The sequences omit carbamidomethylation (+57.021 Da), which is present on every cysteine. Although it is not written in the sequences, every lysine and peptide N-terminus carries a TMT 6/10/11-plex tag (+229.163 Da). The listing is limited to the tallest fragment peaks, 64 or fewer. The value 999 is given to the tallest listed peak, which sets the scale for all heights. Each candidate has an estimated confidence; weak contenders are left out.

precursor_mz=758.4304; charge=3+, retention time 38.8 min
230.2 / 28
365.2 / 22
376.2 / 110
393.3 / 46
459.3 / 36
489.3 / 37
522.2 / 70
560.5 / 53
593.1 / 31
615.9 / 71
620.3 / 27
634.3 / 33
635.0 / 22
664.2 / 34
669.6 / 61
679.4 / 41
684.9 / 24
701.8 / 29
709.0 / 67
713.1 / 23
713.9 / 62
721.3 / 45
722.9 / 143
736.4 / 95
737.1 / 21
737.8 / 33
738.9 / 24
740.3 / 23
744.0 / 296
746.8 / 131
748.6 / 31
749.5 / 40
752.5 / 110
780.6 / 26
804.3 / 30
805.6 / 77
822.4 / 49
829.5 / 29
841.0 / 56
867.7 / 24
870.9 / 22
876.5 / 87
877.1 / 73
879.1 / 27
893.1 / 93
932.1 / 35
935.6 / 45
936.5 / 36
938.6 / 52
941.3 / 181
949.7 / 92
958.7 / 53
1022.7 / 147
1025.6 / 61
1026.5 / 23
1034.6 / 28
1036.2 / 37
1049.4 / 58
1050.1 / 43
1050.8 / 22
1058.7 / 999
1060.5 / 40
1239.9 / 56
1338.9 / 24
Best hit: not identified
Precursor neutral mass: 2272.269 Da

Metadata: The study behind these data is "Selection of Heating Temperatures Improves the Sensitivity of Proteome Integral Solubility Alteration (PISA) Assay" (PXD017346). Source species: Homo sapiens. Experimental condition: material: cell line lysate. The proteins had been digested by trypsin. The mass spectrometer used was Orbitrap Fusion, with CID as the fragmentation method. Fragment tolerance: 0.5 m/z.